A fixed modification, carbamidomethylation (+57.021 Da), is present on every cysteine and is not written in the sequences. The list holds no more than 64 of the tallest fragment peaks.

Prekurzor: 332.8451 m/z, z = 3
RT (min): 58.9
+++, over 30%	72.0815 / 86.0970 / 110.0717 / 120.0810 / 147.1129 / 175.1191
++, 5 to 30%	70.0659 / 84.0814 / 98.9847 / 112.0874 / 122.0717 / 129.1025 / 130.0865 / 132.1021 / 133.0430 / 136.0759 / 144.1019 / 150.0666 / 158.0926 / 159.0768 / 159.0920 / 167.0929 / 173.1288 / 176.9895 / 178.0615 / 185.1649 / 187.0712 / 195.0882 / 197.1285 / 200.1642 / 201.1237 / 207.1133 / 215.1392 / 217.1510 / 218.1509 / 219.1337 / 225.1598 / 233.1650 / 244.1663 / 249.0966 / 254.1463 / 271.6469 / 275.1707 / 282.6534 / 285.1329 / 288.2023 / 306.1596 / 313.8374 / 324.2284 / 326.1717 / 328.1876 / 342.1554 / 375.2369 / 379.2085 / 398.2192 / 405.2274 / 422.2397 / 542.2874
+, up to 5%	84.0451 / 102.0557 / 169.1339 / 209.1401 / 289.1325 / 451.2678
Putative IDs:
#1 GHFLHVMR (confidence 0.99)
PTMs: none; Explained intensity: 52%; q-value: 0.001; Organism: Caenorhabditis elegans; Cleavage: one end was not made by the enzyme; Stretches of unproven order: none
Annotation: 175.1191 (y1) | 306.1596 (y2) | 405.2274 (y3) | 542.2874 (y4) | 271.6469 (y4^2) | 328.1876 (y5^2) | 313.8374 (y7^3) | 195.0882 (b2) | 342.1554 (b3) | 158.0926 (y1-NH3) | 289.1325 (y2-NH3) | 167.0929 (a2) | 285.1329 (int. HF) | 398.2192 (int. HFL) | 72.0815 (imm(V)) | 86.0970 (imm(L/I)) | 110.0717 (imm(H)) | 112.0874 (imm(R-NH3)) | 120.0810 (imm(F))

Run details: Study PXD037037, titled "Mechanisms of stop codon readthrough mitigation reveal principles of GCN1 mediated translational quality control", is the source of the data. The study's record names Caenorhabditis elegans and Homo sapiens. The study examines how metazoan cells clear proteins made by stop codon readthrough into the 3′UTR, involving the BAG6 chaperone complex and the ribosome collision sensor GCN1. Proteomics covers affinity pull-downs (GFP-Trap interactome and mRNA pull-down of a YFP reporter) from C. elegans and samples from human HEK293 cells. Proteolysis: trypsin. For these measurements the instrument was Q Exactive HF and fragmentation was done by HCD.